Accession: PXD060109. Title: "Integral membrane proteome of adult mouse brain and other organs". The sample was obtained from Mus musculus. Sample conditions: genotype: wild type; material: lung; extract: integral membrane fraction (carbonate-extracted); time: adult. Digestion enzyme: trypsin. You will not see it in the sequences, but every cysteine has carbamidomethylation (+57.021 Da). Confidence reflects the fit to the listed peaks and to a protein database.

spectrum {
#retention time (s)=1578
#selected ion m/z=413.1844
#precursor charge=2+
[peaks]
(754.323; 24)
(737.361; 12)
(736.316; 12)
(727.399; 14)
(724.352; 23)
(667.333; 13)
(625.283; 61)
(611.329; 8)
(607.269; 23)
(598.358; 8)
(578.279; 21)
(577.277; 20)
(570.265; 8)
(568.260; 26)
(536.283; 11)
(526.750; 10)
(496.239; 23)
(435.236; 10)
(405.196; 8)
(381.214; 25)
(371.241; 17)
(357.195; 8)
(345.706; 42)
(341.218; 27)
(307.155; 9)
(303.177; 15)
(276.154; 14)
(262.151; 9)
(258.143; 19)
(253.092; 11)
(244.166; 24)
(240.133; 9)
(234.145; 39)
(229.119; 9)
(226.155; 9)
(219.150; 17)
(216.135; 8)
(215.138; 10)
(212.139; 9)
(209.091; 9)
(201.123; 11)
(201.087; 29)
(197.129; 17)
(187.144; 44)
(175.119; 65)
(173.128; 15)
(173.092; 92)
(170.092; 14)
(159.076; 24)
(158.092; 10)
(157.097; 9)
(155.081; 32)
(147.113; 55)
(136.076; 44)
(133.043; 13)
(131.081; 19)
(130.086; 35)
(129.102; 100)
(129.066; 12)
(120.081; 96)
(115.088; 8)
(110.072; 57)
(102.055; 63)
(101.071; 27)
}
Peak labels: y(1) +K at 147.113; y(2) +S at 234.145; y(3) +F at 381.214; y(4) +D at 496.239; y(5) +E at 625.283; y(6) +E at 754.323; b(2) +AE at 201.087; y(1)-H2O at 129.102; y(1)-NH3 at 130.086; y(2)-H2O at 216.135; y(5)-H2O at 607.269; y(6)-H2O at 736.316; a(2) at 173.092; imm(E) at 102.055; imm(F) at 120.081
Peptide matches: {"AEEDFSK": "99%"}
Theoretical neutral mass: 824.3552 Da; Matched intensity: 44%; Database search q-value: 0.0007; Protein match: Bridging integrator 2 (Bin2, D3Z6Q9); Residues whose order the peaks leave open: none